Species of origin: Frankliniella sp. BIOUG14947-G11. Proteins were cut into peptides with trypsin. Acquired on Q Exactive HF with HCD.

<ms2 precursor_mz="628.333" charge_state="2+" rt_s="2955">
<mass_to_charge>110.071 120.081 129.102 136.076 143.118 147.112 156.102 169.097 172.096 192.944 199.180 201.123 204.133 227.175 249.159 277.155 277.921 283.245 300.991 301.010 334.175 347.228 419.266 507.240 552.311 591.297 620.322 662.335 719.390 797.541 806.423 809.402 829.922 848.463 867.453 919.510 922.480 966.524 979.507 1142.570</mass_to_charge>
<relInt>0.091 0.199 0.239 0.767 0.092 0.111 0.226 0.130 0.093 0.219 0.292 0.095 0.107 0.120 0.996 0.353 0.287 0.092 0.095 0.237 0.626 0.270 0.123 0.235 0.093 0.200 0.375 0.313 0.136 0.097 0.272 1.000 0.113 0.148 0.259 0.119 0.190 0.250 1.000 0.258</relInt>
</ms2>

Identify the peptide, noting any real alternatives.
LYGIFADEK[+72.0211]K
Probability: 90%
Close rivals: none found

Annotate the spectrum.
120.081 imm(F), 129.102 y1-H2O, 136.076 imm(Y), 147.112 y1, 249.159 a2, 277.155 b2, 334.175 b3, 347.228 y2, 591.297 y4, 662.335 y5, 809.402 y6, 922.480 y7, 979.507 y8, 1142.570 y9

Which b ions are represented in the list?
b2 and b3.